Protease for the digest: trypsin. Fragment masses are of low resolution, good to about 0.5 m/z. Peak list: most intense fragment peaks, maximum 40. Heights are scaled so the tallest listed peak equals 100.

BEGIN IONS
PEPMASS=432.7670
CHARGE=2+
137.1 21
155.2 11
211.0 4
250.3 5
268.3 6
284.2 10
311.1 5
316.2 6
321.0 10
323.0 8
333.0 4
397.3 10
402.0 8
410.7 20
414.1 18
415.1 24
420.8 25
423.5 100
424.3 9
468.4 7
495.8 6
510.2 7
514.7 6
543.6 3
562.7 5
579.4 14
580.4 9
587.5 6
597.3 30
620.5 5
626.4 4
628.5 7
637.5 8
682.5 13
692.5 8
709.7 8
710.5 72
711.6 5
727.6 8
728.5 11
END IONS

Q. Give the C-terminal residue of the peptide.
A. The residue is lysine (K).

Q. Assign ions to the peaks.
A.
y1	155.2
y4	468.4
b3	397.3
b4	510.2
b6	710.5
y1-H2O	137.1
b6-H2O	692.5
y5-H2O or b5-H2O	579.4
y5 or b5	597.3
precursor-H2O 2+	423.5
b6 13C	711.6

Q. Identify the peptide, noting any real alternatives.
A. TR(+10.01)ELSLK(+8.01) - almost certain, 99%

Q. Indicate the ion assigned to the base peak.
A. The peak at m/z 423.5 belongs to precursor-H2O 2+, i.e. the whole peptide after loss of water.

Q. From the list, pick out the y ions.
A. y1 and y4.